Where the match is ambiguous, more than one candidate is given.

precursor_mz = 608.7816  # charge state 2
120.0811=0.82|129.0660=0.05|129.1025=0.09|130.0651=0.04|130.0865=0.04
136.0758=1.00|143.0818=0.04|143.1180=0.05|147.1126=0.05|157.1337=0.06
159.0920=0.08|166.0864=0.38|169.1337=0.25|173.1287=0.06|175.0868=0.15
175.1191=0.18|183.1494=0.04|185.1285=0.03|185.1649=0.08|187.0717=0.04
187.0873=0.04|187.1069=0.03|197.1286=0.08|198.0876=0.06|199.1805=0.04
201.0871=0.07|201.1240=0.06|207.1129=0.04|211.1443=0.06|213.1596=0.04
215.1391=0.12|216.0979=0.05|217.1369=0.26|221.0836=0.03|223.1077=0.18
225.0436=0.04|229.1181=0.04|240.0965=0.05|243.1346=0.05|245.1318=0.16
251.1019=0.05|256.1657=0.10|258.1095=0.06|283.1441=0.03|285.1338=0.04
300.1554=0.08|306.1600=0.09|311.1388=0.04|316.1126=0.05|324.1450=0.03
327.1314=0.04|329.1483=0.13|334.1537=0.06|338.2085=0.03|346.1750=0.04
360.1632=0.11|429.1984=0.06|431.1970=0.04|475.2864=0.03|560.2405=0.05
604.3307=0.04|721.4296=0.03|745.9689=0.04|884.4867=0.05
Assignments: nothing assigned
Rank 1: no confident match

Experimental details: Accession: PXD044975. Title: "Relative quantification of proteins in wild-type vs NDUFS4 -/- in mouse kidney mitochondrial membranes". The sample analysed here came from Mus musculus. Conditions of this sample: material: kidney mitochondrial membranes; genotype: wild type; health: healthy; time: age 4-5 weeks. Cleavage enzyme: trypsin. Instrument used: Q Exactive HF. Fragmentation used: HCD.